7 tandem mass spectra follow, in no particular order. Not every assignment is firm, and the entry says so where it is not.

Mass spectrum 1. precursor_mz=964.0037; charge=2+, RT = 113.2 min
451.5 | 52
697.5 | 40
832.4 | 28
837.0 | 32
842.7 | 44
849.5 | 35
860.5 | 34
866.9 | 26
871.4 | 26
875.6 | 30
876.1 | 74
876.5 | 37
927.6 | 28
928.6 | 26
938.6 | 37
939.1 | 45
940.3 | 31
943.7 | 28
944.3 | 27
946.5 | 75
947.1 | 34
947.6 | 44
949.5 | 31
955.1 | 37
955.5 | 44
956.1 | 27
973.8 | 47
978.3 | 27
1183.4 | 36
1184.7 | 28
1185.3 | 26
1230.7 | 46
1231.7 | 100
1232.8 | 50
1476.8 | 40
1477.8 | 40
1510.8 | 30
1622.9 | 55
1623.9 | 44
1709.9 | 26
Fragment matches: 451.5 (y1), 697.5 (y3), 927.6 (b5), 1230.7 (b8), 1476.8 (b10), 955.1 (parent-18^2+), 1477.8 (b10 isotope)
Call: [iTRAQ8plex]-LFQYASTDMDK[iTRAQ8plex]
Probability: 0.90

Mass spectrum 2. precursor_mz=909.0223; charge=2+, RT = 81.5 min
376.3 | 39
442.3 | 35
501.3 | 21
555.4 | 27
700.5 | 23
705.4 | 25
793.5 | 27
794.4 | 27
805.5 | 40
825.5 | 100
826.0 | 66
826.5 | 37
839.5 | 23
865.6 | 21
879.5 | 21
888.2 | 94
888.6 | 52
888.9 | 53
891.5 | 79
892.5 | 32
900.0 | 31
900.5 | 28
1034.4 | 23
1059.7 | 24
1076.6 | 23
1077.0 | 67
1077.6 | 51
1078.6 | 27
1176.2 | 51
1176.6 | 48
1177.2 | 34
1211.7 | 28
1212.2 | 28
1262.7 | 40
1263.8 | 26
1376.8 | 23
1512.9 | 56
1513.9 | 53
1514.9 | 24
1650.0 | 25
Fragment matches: 839.5 (y5), 1262.7 (y8), 442.3 (b1), 555.4 (b2), 865.6 (b4), 700.5 (b3-18), 900.0 (parent-18^2+), 1263.8 (y8 isotope)
Call: [iTRAQ8plex]-HIYFITGETK[iTRAQ8plex]
Probability: 0.90

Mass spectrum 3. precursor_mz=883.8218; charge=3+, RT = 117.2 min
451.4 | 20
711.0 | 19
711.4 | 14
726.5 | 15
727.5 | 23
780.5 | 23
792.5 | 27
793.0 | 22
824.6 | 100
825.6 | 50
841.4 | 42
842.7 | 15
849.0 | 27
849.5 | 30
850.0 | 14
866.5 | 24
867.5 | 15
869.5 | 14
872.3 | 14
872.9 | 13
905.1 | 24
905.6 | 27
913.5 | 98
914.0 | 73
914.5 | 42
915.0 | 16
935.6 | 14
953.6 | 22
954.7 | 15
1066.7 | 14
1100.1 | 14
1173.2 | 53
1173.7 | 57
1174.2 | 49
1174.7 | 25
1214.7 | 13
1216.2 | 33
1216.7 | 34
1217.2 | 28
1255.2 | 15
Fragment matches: 451.4 (y1), 727.5 (y3), 824.6 (y4), 953.6 (y5), 1066.7 (y6), 726.5 (b3), 841.4 (b4), 711.0 (b6^2+), 792.5 (b7^2+), 849.0 (b8^2+), 913.5 (b9^2+), 1100.1 (b12^2+), 935.6 (y5-18), 825.6 (y4 isotope), 954.7 (y5 isotope)
Call: [iTRAQ8plex]-YEEDK[iTRAQ8plex]FYLEPYLK[iTRAQ8plex]
Probability: 0.99

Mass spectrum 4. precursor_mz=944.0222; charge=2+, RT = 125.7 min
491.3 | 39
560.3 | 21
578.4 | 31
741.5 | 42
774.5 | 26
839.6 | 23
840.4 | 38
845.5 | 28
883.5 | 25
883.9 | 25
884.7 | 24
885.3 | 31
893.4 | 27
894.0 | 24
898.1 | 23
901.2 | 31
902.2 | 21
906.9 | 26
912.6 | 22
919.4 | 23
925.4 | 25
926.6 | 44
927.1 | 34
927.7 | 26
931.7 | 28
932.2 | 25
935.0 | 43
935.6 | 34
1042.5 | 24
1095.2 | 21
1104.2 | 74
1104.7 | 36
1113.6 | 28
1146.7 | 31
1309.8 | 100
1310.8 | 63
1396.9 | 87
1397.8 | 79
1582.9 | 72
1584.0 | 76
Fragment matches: 741.5 (y6), 1042.5 (y9), 1113.6 (y10), 1309.8 (y12), 1396.9 (y13), 491.3 (b1), 578.4 (b2), 774.5 (b4), 845.5 (b5), 1146.7 (b8), 560.3 (b2-18), 935.0 (parent-18^2+), 1310.8 (y12 isotope), 1397.8 (y13 isotope)
Call: [iTRAQ8plex]-WSPVASTLPELVQR
Probability: 0.90
Protein: Dynactin subunit 2 (Dctn2, Q6AYH5); Location: 320-333

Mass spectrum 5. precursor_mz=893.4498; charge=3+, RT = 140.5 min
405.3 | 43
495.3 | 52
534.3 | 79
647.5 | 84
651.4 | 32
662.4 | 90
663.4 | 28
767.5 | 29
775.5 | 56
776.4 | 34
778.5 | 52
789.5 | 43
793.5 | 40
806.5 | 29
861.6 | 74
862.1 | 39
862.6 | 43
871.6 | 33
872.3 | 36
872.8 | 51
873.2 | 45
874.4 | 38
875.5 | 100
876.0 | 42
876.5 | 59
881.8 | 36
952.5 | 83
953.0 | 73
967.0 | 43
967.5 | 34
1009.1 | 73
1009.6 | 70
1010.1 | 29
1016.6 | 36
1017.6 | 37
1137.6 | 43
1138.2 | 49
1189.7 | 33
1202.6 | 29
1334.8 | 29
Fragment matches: 405.3 (y3), 534.3 (y4), 662.4 (y5), 775.5 (y6), 1017.6 (y8), 861.6 (b6), 1189.7 (b9), 767.5 (b12^2+), 952.5 (b15^2+), 1009.1 (b16^2+), 1137.6 (b18^2+), 663.4 (y5 isotope), 776.4 (y6 isotope)
Call: [iTRAQ8plex]-DAAGLESQLQDTQELLQEETR
Probability: 0.75
Runners-up: [iTRAQ8plex]-EVASLGSQLQDTQELLQEETR (0.15)
Another sequence also explains some of the peaks.

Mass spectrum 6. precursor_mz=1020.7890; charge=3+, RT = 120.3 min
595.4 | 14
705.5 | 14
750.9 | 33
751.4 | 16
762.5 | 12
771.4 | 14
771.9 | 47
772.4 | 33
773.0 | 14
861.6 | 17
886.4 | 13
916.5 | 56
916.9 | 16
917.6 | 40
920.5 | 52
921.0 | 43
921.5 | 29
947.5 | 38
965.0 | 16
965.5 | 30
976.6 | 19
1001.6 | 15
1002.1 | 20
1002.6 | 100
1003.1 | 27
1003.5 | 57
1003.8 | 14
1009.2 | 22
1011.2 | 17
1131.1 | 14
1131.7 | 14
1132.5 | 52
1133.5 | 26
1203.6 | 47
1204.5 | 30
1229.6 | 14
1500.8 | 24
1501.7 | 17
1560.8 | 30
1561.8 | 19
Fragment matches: 947.5 (y8), 1132.5 (y10), 1203.6 (y11), 1500.8 (y14), 750.9 (y14^2+), 916.5 (y17^2+), 1001.6 (b6), 1229.6 (b8), 1560.8 (b11), 965.0 (b15^2+), 1131.1 (b18^2+), 920.5 (b14-18^2+), 1133.5 (y10 isotope), 1204.5 (y11 isotope), 1501.7 (y14 isotope), 1561.8 (b11 isotope)
Call: [iTRAQ8plex]-TYEDGMEVETTPTVAGQFEDADVDH
Probability: 0.90
Protein: Methylosome subunit pICln (Clns1a, Q04753); Location: 212-236

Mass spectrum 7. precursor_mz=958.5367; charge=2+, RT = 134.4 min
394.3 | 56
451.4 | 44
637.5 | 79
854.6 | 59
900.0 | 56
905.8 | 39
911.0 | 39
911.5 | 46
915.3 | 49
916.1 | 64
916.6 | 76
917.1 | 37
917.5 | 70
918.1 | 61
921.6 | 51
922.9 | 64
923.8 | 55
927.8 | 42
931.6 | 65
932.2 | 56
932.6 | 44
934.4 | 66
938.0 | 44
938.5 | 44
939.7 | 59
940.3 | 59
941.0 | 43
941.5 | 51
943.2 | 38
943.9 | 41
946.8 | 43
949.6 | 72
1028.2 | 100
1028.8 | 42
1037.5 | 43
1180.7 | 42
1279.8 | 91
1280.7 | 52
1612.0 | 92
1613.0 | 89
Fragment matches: 451.4 (y1), 637.5 (y2), 939.7 (b6), 1180.7 (b8), 1279.8 (b9), 949.6 (parent-18^2+), 1280.7 (b9 isotope)
Call: [iTRAQ8plex]-GLETFSQLVWK[iTRAQ8plex]
Probability: 0.90
Protein: Beta-hexosaminidase subunit alpha (Hexa, Q641X3); Location: 138-148

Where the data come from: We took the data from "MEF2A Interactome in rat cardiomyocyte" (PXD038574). The sample under study is from Rattus norvegicus. Recorded for this sample: strain: Sprague Dawley; material: primary neonatal cardiomyocytes; treatment: anti-Flag immunoprecipitation; medium: DMEM/F12 with 10% fetal bovine serum; mixed conditions: 3 Flag-MEF2A transfected and 3 non-transfected control IPs. The digest was prepared with trypsin. Which instrument and fragmentation? Orbitrap Fusion and CID. The fragment scans are low resolution (about ±0.5 m/z).